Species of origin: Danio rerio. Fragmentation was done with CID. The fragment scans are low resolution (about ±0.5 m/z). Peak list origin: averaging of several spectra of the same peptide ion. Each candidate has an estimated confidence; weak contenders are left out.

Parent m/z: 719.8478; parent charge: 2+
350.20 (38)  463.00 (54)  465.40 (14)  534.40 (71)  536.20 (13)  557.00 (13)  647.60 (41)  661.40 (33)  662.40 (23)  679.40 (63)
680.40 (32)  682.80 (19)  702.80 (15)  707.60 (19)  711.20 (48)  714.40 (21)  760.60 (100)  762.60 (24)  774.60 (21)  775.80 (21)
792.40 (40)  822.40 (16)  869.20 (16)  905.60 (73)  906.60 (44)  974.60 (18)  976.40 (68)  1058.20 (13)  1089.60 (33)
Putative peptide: GDYETILLALC[Carbamidomethyl]GN - confident
Chemical formula: C62H99N15O22S | Theoretical neutral mass: 1437.6810 Da | Explained intensity: 79% | Bond coverage: 6 of 12 | Residues whose order the peaks leave open: G1-E4, T5-I6, C11-N13
Labelled peaks: y3 350.20; y4 463.00; y5 534.40; y6 647.60; y7 760.60; y9 974.60; b4 465.40; b6 679.40; b7 792.40; b8 905.60; b9 976.40; b10 1089.60; b6-H2O 661.40; b7-H2O 774.60; p-H2O++ 711.20; b6 iso1 680.40; b8 iso1 906.60